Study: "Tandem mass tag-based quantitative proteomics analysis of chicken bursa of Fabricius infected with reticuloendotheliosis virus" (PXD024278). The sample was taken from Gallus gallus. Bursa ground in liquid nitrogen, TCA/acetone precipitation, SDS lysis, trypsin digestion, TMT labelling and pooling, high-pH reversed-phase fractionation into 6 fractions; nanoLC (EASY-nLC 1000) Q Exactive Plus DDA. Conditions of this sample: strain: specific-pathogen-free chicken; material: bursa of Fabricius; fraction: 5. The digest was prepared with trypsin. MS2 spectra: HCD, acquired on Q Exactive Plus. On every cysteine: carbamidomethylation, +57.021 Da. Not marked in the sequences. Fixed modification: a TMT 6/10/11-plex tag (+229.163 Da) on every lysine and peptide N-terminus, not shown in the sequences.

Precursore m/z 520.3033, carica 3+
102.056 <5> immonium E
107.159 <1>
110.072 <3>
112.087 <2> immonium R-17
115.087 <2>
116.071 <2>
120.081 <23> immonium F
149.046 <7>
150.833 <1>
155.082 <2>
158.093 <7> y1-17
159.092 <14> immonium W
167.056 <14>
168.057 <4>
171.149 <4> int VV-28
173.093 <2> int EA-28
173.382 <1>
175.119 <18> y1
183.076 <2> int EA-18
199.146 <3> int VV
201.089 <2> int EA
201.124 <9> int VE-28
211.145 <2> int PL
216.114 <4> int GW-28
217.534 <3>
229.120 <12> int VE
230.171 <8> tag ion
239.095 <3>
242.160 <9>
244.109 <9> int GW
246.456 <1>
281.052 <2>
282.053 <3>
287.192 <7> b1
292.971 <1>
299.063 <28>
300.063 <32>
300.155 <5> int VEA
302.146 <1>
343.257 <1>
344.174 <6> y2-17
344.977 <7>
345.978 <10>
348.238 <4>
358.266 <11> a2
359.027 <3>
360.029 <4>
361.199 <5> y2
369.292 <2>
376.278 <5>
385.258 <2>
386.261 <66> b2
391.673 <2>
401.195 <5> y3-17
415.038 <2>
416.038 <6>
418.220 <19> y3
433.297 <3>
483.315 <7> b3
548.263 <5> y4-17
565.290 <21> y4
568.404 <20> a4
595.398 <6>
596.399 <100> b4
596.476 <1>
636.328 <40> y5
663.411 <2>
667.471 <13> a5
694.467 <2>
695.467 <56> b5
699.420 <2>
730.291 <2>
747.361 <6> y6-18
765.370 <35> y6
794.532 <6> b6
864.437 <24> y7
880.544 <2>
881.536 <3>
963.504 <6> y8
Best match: GVPLVVEAFGWR, 0.99
Modified residues: only the fixed ones
Elemental formula: C72[13C]4H116N17[15N]O17
Calculated mass: 1557.8870 Da
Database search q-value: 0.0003
From protein: Phosphoenolpyruvate carboxykinase [GTP], mitochondrial (PCK2, P21642)
Species: Gallus gallus
Order not shown by the fragments: none